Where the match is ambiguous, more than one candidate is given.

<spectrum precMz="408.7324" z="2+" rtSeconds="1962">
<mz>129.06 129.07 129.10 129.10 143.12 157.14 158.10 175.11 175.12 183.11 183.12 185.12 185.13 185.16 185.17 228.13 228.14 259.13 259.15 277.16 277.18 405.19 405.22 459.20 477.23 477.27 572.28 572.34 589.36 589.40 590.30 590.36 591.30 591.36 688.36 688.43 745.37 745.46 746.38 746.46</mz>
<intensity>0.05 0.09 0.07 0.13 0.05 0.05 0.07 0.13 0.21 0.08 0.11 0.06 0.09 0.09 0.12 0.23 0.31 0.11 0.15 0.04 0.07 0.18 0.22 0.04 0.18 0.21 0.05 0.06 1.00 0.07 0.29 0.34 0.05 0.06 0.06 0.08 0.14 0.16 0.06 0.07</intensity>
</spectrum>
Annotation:
- 175.12: y1 +R
- 405.22: y3 +ET
- 589.36: y5 +LA
- 688.43: y6 +V
- 745.46: y7 +G
- 129.10: b2 +AG
- 228.14: b3 +V
- 157.14: y1-H2O
- 158.10: y1-NH3
- 259.15: y2-NH3
- 459.20: y4-NH3
- 572.34: y5-NH3
- 746.38: y7 isotope
Assignment: AGVLAETR 0.99
Mods: none | Molecular formula: C34H61N11O12 | Precursor mass error: +0.2 ppm | Backbone bonds with an ion: 5 of 7 | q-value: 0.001 | Precursor neutral mass: 815.450 Da

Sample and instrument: Protease: trypsin. The mass spectrometer was Orbitrap Fusion Lumos. Fragment m/z values are accurate only to about 0.5.